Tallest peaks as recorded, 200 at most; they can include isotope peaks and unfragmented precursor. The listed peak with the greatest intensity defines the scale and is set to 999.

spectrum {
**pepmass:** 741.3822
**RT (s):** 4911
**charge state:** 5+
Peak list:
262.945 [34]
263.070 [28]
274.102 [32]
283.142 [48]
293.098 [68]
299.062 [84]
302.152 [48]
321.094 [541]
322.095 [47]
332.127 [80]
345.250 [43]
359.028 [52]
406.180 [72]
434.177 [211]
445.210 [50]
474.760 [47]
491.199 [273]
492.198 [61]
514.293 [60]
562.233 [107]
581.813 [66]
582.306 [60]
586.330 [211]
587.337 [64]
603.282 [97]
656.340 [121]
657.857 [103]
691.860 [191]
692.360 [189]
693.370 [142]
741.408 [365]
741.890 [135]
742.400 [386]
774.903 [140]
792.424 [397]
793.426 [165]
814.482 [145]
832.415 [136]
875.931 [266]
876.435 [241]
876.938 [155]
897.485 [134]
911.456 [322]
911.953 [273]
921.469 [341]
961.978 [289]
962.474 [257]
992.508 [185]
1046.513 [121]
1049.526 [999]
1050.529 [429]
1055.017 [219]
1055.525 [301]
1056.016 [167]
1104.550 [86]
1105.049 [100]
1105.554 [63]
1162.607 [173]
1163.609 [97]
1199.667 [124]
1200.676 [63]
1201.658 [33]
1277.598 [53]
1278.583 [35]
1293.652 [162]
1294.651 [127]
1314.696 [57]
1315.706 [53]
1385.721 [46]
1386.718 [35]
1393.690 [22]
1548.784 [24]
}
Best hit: AMELKPLNVSNNALVWTASDYADGEAKVEQLAVR
Est. probability: 90%
Also possible: none found
Modifications: none | Calculated monoisotopic mass: 3701.8723 Da | Precursor error: +0.6 ppm | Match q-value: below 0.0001 | Taxon: Mus musculus | Observed mass: 3701.875 Da | Residues the ladder does not order: A1-E3, K5-N8, V9-N12, G24-K27, V28-R34
Peak assignments: 274.102 = int ASD; 332.127 = b(3); 445.210 = b(4); 656.340 = b(12)(2+); 657.857 = y(12)(2+); 691.860 = b(13)(2+); 692.360 = b(13)(2+) M+1; 774.903 = y(14)(2+); 814.482 = y(7); 832.415 = y(15)(2+); 875.931 = y(16)(2+); 876.435 = y(16)(2+) M+1; 876.938 = y(16)(2+) M+2; 897.485 = b(8); 911.456 = y(17)(2+); 911.953 = y(17)(2+) M+1; 961.978 = y(18)(2+); 962.474 = y(18)(2+) M+1; 1046.513 = y(19)-NH3(2+); 1055.017 = y(19)(2+); 1055.525 = y(19)(2+) M+1; 1104.550 = y(20)(2+); 1105.049 = y(20)(2+) M+1; 1105.554 = y(20)(2+) M+2; 1199.667 = y(11); 1200.676 = y(11) M+1; 1293.652 = b(12)-H2O; 1294.651 = b(12)-H2O M+1; 1314.696 = y(12); 1315.706 = y(12) M+1; 1385.721 = y(13); 1386.718 = y(13) M+1; 1548.784 = y(14)

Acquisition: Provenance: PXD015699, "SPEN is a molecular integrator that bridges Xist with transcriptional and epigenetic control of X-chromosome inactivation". Origin (species): Mus musculus. Sample details: material: nuclear extract; extract: GFP-trap immunoprecipitate. Digestion protease: trypsin. MS/MS on Q Exactive HF-X, fragmentation by HCD.